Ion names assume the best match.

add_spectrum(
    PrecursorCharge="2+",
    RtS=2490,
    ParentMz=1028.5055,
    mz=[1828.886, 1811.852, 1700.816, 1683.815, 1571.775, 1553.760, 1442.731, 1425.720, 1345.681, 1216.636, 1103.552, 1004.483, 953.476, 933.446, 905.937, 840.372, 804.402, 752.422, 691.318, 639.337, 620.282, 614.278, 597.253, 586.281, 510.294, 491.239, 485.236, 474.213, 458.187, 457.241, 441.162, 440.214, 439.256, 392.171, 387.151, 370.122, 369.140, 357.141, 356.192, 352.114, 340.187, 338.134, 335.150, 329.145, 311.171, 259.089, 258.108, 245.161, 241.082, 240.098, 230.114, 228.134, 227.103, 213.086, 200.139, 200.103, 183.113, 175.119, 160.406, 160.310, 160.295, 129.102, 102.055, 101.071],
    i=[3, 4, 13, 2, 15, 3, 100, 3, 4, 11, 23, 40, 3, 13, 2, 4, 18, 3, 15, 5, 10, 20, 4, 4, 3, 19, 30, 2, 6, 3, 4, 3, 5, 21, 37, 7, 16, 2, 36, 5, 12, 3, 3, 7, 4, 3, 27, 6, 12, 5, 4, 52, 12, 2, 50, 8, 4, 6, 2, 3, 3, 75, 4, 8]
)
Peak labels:
y1+ +R	175.119
y2+ +C[+57.0215]	335.150
y3+ +G	392.171
y4+ +V	491.239
y5+ +E	620.282
y6+ +A	691.318
y7+ +L	804.402
y8+ +E	933.446
y9+ +A	1004.483
y10+ +V	1103.552
y11+ +L	1216.636
y12+ +E	1345.681
y13+ +P	1442.731
y14+ +E	1571.775
y15+ +E	1700.816
y16+ +Q	1828.886
b2+ +[+57.0215]-VA	228.134
b3+ +Q	356.192
b4+ +E	485.236
b5+ +E	614.278
b7+ +PE	840.372
y4-NH3+	474.213
y14-H2O+	1553.760
y16-NH3+	1811.852
y16-H2O++	905.937
b5-NH3+	597.253
a1+	129.102
a2+	200.139
a4+	457.241
a5+	586.281
int(AQ)	200.103
int(EP)	227.103
int(QE-CO)	230.114
int(QE-H2O)	240.098
int(QE)	258.108
int(AQE)	329.145
int(PEL)	340.187
int(QEE-H2O)	369.140
int(QEE)	387.151
int(PELV)	439.256
int(AQEE)	458.187
int(PELVA)	510.294
int(PELVAE)	639.337
Imm-Q	101.071
Imm-E	102.055
Proposed peptide: [+57.0215]-VAQEEPELVAELAEVGC[+57.0215]R (confidence 0.70) or another sequence or form (confidence 0.30)
Observed mass: 2054.996 Da

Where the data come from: Source organism: Methylomonas sp. Cell lysate proteins (100 µg) in TEAB reduced with DTT, alkylated with IAA, trypsin-digested, desalted on Oasis HLB; nanoLC on PepMap C18 50 cm, 130 min gradient; Q Exactive Plus positive mode, data-dependent top 12. Experimental condition: strain: DH-1; material: cells; medium: nitrate mineral salts medium with 20% methane. Digestion of the proteins employed trypsin. The fragmentation method was HCD, and the measurements were made on Q Exactive Plus.